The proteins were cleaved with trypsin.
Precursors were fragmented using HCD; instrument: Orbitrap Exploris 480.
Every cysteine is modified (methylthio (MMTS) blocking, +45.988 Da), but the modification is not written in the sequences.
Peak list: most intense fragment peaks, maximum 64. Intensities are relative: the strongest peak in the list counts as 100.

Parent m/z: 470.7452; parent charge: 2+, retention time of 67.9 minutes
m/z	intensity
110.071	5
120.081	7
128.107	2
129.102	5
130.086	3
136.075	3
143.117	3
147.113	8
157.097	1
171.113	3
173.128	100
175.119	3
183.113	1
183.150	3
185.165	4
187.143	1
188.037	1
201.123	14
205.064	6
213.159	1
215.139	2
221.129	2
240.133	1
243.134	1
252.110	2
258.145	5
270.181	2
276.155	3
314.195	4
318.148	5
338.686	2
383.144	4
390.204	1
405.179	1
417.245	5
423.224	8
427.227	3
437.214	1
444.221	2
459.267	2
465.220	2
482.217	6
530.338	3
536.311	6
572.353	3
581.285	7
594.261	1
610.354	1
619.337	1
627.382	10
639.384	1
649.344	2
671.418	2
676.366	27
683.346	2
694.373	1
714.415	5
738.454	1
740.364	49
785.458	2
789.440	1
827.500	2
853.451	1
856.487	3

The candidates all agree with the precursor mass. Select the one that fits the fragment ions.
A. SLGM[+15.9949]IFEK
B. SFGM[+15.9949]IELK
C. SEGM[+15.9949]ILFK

A

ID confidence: 99%
Assignments:
120.081	imm F
129.102	y1-18
130.086	y1-17
143.117	int(LG-28)
147.113	y1
171.113	int(LG)
173.128	a2
183.113	b2-18
201.123	b2
205.064	int(GM[+15.9949])
240.133	b3-18
258.145	b3
276.155	y2
318.148	int(LGM[+15.9949])
390.204	int(IFE)
405.179	b4
423.224	y3
427.227	y7^2
465.220	int(GM[+15.9949]IF)
536.311	y4
676.366	y6-64
683.346	y5
740.364	y6
853.451	y7
Looks chimeric with: HNMVVISPILER (3+, m/z 469.93): y1 175.119, b2 252.110, y3 417.245, b4 482.217, b5 581.285, y5 627.382, b6 694.373, y6 714.415, y7 827.500